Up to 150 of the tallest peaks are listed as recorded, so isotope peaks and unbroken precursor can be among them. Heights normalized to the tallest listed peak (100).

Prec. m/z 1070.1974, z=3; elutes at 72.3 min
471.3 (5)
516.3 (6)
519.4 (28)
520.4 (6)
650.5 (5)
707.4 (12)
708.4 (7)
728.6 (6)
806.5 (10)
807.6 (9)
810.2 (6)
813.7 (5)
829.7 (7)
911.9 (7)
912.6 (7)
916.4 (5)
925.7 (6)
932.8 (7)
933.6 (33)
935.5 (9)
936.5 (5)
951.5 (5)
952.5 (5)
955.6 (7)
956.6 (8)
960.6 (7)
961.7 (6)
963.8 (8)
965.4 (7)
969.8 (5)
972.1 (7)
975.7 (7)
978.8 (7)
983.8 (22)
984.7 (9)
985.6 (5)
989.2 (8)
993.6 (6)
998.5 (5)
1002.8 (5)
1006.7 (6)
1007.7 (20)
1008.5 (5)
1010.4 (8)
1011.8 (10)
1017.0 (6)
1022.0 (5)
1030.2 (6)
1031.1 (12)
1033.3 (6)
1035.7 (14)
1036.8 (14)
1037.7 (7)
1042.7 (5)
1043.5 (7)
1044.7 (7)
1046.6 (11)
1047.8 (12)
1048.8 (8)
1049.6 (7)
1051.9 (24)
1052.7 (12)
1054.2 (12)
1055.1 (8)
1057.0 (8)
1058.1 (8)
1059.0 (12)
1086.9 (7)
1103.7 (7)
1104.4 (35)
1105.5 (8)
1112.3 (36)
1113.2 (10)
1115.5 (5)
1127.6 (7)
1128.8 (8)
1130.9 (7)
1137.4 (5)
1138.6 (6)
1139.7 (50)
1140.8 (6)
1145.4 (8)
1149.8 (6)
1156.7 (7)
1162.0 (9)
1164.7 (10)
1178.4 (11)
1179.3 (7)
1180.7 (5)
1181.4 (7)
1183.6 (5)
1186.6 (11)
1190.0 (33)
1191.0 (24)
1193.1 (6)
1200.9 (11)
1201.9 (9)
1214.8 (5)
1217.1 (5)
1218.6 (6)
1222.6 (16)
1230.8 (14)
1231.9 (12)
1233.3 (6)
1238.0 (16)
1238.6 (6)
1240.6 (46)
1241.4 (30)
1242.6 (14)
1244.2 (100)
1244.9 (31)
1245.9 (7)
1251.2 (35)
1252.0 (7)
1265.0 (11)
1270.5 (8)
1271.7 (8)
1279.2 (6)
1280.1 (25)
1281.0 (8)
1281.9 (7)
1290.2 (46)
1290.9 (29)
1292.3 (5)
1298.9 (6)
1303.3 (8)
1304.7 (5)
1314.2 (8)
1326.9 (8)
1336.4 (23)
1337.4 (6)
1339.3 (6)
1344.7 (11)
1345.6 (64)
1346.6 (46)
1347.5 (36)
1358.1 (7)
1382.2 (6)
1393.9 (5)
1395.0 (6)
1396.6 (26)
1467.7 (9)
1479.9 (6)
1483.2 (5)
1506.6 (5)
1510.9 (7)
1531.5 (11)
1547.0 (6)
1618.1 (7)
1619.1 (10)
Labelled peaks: 1345.6: b25(2+); 1139.7: y20(2+); 1290.2: y23(2+); 1240.6: y22(2+); 1104.4: y19(2+); 1251.2: b23(2+); 1190.0: y21(2+); 519.4: y4; 1396.6: y25(2+); 1280.1: b24(2+); 1035.7: y9; 707.4: y6; 1046.6: y18(2+); 1531.5: b28(2+); 806.5: y7; 1467.7: b27(2+); 1128.8: b21-18(2+); 516.3: b5; 520.4: y4 iso1
Potential peptides:
1) GMDIVIVTTAN[Deamidated]TDEEARELLTQVGMPFQK as its M+1 isotope (prob. 55%)
2) GMDIVIVTTANTDEEARELLTQ[Deamidated]VGMPFQK as its M+1 isotope (prob. 15%)
3) GMDIVIVTTAN[Deamidated]TDEEARELLTQ[Deamidated]VGMPFQK (prob. 10%)
Either deamidation, or the instrument picked a heavier isotope.

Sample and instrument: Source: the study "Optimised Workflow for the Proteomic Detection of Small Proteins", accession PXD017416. Taxon: Bacillus subtilis subsp. subtilis str. 168. Sample details: strain: 168 trp+; material: cells (intracellular proteins); extract: Arg-C digest; method: LTQ Orbitrap Elite, CID. The technique used to fragment the peptides was CID. The fragment scans are low resolution (about ±0.5 m/z).